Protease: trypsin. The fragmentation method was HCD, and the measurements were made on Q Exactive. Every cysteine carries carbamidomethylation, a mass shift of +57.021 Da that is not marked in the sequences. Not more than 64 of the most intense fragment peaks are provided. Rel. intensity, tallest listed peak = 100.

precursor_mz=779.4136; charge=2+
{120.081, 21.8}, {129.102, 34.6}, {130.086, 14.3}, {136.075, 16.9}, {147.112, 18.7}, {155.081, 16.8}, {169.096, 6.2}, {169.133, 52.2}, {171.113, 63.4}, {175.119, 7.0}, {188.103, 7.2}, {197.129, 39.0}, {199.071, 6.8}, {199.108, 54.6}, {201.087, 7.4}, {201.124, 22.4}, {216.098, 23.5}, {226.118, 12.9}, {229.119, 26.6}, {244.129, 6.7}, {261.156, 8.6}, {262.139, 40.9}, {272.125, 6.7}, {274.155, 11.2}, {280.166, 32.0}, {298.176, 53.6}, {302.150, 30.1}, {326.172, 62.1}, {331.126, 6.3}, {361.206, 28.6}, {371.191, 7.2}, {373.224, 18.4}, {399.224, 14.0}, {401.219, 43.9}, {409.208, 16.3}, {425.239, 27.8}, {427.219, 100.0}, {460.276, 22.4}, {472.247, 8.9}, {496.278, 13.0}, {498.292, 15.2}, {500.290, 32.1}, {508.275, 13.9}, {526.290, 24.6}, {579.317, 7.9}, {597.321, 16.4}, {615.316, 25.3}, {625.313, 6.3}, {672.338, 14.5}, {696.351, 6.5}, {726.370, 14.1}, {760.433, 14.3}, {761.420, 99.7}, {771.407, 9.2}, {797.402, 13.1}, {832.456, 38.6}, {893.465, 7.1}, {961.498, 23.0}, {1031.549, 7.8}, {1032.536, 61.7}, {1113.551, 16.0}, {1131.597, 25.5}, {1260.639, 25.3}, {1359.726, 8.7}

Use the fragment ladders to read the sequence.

Precursor at m/z 779.4136 and 2+, hence neutral mass 1556.813 Da.

y series, read from the C-terminus, starting from water plus a proton (19.018):
y1 147.112: +128.094 = K
y2 262.139: +115.027 = perhaps D
y3 361.206: +99.067 = V
y4 460.276: +99.070 = V
y? 761.420: +301.144 = a gap, not read here
y? 832.456: +71.036 = A
y? 961.498: +129.042 = E
y? 1032.536: +71.038 = A
y? 1131.597: +99.061 = V
y? 1260.639: +129.042 = E
y? 1359.726: +99.087 = V
Intact peptide (MH+) less the final y ion: 198.09 = tentatively P + T, order unknown

Beginning at a proton (1.007), read the b ions from the N-terminus:
b2 199.108: +198.101 = tentatively P + T, order unknown
b3 298.176: +99.068 = V
b4 427.219: +129.043 = E
b5 526.290: +99.071 = V
b6 597.321: +71.031 = A
b7 726.370: +129.049 = E
b8 797.402: +71.032 = A

Partial sequence: (198.101 Da)VEVAEA(301.144 Da)VV(115.027 Da)K.

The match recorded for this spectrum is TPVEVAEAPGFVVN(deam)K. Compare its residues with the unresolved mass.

TP accounts for the 198.101 gap (calc. 198.100).
PGF accounts for the 301.144 gap (calc. 301.143).
N(deam) accounts for the 115.027 gap (calc. 115.027).
Total: 1556.809 Da calculated, 1556.813 Da from the precursor.

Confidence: 0.98
Ions assigned: 120.08 (immonium F), 129.10 (y(1)-H2O), 130.09 (y(1)-NH3), 147.11 (y(1)), 155.08 (internal PG), 169.10 (internal AP), 169.13 (internal PV-CO), 171.11 (a(2)), 197.13 (internal PV), 199.11 (b(2)), 201.09 (internal AE), 201.12 (internal VE-CO), 226.12 (internal APG), 229.12 (internal VE), 244.13 (y(2)-H2O), 262.14 (y(2)), 272.13 (internal AEA), 280.17 (b(3)-H2O), 298.18 (b(3)), 302.15 (internal PGF), 326.17 (internal PVE), 361.21 (y(3)), 371.19 (internal VAEA), 399.22 (a(4)), 401.22 (internal PGFV), 409.21 (b(4)-H2O), 425.24 (internal PVEV), 427.22 (b(4)), 460.28 (y(4)), 472.25 (y(9)-H2O 2+), 496.28 (internal PVEVA), 498.29 (a(5)), 500.29 (internal PGFVV), 508.28 (b(5)-H2O), 526.29 (b(5)), 579.32 (b(6)-H2O), 597.32 (b(6)), 615.32 (internal PGFVVN(deam)), 726.37 (b(7)), 761.42 (y(7)), 797.40 (b(8)), 832.46 (y(8)), 961.50 (y(9)), 1032.54 (y(10)), 1131.60 (y(11)), 1260.64 (y(12)), 1359.73 (y(13))